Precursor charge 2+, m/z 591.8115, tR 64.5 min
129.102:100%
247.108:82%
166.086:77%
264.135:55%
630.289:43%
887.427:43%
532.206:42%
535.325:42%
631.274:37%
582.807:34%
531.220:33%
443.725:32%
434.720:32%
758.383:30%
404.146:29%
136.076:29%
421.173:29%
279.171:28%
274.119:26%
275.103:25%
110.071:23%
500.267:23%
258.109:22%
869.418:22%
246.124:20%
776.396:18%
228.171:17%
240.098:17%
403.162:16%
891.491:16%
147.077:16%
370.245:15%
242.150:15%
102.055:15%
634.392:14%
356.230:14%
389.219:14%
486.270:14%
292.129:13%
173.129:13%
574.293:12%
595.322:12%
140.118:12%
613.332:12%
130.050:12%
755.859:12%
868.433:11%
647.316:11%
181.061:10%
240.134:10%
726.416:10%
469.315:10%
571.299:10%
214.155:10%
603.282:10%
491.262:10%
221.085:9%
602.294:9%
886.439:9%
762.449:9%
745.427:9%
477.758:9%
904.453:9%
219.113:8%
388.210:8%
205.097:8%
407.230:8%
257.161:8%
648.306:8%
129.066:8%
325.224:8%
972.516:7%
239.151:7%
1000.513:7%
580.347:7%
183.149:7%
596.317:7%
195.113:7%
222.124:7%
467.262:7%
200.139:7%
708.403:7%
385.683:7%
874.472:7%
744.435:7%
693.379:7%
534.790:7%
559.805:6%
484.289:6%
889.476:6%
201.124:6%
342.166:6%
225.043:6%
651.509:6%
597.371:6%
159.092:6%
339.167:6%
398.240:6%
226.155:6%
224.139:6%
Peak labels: y1 (166.086); y2 (279.171); y3 (407.230); y4 (535.325); y5 (634.392); y6 (762.449); y7 (891.491); b2 (292.129); b3 (421.173); b5 (648.306); b6 (776.396); b7 (904.453); y3-H2O (389.219); y6-NH3 (745.427); y7-NH3 (874.472); b2-H2O (274.119); b2-NH3 (275.103); b3-H2O (403.162); b3-NH3 (404.146); b4-H2O (531.220); b4-NH3 (532.206); b5-H2O (630.289); b5-NH3 (631.274); b6-H2O (758.383); b7-H2O (886.439); b7-NH3 (887.427); b7-H2O++ (443.725); b8-NH3 (1000.513); b8-H2O++ (500.267); a2 (264.135); prec-H2O++ (582.807); internal-QL-CO (214.155); internal-VK (228.171); internal-EQ-H2O (240.098); internal-QL (242.150); internal-KQ (257.161); internal-EQ (258.109); internal-QVK (356.230); internal-KQL (370.245); internal-VKQL (469.315); internal-QVKQ (484.289); E immonium (102.055); Y immonium (136.076)
Putative IDs:
#1 QYEQVKQLF (99%)
Modifications: none | Elemental formula: C55H83N13O16 | Precursor mass error: +0.3 ppm | Bonds covered: 7 of 8 | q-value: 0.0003

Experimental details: The sample under study is from Homo sapiens. Tumor tissue or ascites cells lysed in detergent buffer, precleared on Protein A-Sepharose, HLA class I-peptide complexes immunoaffinity-enriched, peptides eluted with 1% TFA and C18 stage-tip purified; LC-MS/MS on Orbitrap Eclipse, searched against RNA-seq-derived noncoding database. Sample conditions: clinical group: metastatic ovarian cancer; extract: HLA class I immunopeptidome. Keep in mind that nobody digested this sample with a protease before measuring it. Spectra were recorded on Orbitrap Eclipse using HCD fragmentation.